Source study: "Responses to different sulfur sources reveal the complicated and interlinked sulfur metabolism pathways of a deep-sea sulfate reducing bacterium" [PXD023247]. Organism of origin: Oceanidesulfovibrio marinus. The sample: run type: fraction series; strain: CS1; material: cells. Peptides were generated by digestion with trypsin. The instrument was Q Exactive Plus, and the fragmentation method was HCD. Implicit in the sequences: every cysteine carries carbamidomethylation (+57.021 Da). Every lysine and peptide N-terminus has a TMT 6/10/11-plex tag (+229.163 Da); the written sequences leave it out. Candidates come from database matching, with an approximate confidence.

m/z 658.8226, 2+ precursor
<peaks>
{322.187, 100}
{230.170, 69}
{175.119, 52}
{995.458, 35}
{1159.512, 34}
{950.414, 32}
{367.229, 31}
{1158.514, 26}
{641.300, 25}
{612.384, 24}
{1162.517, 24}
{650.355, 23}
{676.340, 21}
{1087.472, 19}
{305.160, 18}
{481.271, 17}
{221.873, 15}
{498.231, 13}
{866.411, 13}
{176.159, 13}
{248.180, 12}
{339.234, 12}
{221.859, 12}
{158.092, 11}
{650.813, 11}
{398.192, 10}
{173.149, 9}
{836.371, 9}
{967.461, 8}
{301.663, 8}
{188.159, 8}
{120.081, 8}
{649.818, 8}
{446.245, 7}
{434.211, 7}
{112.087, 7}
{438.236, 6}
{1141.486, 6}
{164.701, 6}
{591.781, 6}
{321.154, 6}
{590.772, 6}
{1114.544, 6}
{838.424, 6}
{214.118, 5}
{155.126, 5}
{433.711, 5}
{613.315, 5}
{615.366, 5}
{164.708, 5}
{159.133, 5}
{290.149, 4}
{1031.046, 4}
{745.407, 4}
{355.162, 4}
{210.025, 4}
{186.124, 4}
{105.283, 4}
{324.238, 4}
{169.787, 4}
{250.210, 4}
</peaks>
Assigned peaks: 175.119: y1 +R | 322.187: y2 +F | 290.149: y5++ +GAE | 676.340: y6 +P | 836.371: y7 +C | 950.414: y8 +N | 367.229: b1 +H | 481.271: b2 +N | 641.300: b3 +C | 398.192: b5++ +PG | 866.411: b6 +A | 433.711: b6++ | 995.458: b7 +E | 498.231: b7++ | 158.092: y1-NH3 | 305.160: y2-NH3 | 339.234: a1 | 838.424: a6 | 967.461: a7 | 649.818: parent-H2O++ | 355.162: PGAE internal | 112.087: imm(R-NH3) | 120.081: imm(F) | 230.170: tag ion
Peptide: HNCPGAEFR
How sure: confident
Modified residues: only the fixed ones | Theoretical neutral mass: 1315.6294 Da | Error: +0.9 ppm | Explained intensity: 59% | Precursor neutral mass: 1315.631 Da | Residues whose order the peaks leave open: none